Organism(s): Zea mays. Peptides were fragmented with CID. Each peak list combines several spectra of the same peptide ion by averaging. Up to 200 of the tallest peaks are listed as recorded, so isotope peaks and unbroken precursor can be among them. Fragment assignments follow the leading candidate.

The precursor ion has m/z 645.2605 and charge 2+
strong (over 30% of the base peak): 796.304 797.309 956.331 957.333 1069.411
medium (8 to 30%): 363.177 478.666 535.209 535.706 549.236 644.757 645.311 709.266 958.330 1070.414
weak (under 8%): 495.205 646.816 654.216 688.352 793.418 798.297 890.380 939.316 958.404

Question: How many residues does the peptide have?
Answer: 11 amino acid residues.

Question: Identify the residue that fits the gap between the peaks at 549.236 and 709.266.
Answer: A gap of 160.030 fits cysteine (C) with carbamidomethylation, residue mass 160.031.

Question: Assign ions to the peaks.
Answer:
y3 363.18
y5 549.24
y6 709.27
y7 796.30
y8 956.33
y8^2 478.67
y9 1069.41
y9^2 535.21
b7 798.30
y8-NH3 939.32
y9^2 13C 535.71
y7 13C 797.31
y8 13C 957.33
y8 13C2 958.33
y9 13C 1070.41

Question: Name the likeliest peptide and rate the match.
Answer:
1) GYIC(+57.02)SC(+57.02)GEESK, confident, 99%

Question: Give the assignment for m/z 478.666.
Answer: m/z 478.666 is y8^2: the last 8 residues (CSCGEESK), charge 2+.